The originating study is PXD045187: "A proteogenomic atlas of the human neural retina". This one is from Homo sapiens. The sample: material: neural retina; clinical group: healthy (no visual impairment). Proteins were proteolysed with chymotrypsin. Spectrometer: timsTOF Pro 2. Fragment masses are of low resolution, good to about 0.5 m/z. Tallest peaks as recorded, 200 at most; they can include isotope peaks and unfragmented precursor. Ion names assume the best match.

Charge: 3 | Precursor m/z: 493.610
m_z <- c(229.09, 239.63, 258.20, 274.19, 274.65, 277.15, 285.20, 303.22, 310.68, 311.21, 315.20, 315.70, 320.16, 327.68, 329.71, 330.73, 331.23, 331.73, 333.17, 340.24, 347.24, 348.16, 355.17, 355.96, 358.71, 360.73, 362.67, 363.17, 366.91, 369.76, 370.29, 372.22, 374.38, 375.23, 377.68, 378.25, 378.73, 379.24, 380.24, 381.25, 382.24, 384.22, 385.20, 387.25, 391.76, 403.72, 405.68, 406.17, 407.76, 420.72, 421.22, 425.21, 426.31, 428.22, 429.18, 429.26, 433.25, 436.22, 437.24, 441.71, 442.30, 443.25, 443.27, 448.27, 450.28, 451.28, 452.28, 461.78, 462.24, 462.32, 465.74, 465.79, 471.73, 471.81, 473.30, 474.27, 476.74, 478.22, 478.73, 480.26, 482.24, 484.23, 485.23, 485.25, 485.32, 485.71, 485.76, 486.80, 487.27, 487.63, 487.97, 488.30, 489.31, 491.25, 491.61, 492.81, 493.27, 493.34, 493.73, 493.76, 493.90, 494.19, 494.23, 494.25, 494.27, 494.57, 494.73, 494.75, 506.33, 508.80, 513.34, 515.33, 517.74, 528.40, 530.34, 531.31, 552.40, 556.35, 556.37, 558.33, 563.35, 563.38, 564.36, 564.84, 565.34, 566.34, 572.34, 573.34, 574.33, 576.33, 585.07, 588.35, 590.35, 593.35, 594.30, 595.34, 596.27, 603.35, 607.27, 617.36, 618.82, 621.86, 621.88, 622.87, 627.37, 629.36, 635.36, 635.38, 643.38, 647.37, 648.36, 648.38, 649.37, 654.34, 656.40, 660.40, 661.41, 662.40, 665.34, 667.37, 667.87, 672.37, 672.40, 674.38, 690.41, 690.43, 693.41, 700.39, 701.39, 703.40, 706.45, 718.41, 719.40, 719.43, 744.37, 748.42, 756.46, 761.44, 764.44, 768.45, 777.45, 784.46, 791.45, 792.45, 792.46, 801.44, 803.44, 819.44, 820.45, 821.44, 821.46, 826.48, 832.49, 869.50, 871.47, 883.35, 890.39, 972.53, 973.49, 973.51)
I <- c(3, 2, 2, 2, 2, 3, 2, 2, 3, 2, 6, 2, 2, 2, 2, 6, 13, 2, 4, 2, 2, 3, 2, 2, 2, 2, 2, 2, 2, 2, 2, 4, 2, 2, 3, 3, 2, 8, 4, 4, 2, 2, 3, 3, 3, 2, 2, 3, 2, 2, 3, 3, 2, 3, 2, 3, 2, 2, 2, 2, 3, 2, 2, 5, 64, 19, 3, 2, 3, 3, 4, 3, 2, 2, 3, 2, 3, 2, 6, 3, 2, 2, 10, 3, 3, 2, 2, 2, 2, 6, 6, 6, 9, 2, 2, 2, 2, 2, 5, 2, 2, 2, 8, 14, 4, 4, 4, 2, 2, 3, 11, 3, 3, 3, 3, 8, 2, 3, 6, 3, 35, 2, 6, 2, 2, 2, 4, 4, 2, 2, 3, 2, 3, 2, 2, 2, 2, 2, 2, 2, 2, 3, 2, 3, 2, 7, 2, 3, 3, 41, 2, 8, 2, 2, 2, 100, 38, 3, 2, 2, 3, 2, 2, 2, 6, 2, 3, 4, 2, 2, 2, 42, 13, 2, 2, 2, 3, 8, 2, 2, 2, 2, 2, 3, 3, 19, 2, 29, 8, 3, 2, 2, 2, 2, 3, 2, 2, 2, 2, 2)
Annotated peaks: [(379.24, "y3 +GRF"), (450.28, "y4 +A"), (563.35, "y5 +I"), (660.40, "y6 +P"), (761.44, "y7 +T"), (832.49, "y8 +A"), (347.24, "b3 +KFA"), (489.31, "b5 +AA"), (590.35, "b6 +T"), (647.37, "b7 +G"), (718.41, "b8 +A"), (819.44, "b9 +T"), (801.44, "b9-H2O"), (451.28, "y4 isotope"), (648.36, "b7 isotope"), (661.41, "y6 isotope"), (719.40, "b8 isotope"), (820.45, "b9 isotope")]
Possible peptides:
#1 KFAAATGATPIAGRF, high
PTMs: none | Elemental formula: C68H107N19O18 | Calculated mass: 1477.8041 Da | Share of listed intensity explained: 45% | Bonds covered: 9 of 14 | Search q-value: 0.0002 | Residues whose order the peaks leave open: K1-A3, G13-F15